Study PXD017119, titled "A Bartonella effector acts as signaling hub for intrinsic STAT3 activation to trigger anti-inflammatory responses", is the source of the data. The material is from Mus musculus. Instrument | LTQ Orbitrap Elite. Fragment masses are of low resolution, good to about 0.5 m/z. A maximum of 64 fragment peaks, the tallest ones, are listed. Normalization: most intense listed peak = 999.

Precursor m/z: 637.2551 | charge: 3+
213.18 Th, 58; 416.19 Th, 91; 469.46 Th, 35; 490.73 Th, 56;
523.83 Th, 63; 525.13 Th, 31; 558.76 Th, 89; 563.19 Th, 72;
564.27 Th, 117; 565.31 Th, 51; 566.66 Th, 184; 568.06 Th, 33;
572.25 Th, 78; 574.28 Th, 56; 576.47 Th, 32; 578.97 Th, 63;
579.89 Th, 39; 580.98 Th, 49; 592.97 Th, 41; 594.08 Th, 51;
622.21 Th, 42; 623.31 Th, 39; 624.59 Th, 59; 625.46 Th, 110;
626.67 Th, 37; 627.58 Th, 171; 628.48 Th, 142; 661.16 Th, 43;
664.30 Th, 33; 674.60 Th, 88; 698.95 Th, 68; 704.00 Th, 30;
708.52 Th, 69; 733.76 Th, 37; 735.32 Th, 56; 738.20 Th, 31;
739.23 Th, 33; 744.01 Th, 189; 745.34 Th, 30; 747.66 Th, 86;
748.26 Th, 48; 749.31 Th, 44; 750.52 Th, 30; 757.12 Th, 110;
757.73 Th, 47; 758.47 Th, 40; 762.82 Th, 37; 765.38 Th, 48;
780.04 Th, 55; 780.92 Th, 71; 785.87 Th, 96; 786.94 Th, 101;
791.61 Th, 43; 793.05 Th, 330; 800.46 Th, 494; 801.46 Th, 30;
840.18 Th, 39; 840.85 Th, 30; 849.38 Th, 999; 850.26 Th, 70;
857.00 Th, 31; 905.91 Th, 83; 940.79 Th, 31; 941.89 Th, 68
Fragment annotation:
416.19 y3
849.38 y12 2+
566.66 y12 3+
905.91 y13 2+
213.18 b2
622.21 b5
664.30 b10 2+
747.66 b11 2+
800.46 y12-H3PO4 2+
857.00 y13-H3PO4 2+
698.95 b11-H3PO4 2+
Possible identities:
1. VLT[Phospho]EVKQDS[Phospho]S[Phospho]S[Phospho]RLK (confidence 99%)
Modified residues: phosphorylation on T3, phosphorylation on S9, phosphorylation on S10 and phosphorylation on S11
Bonds covered: 5 of 13
Stretches of unproven order: T3-V5, K6-S10, R12-K14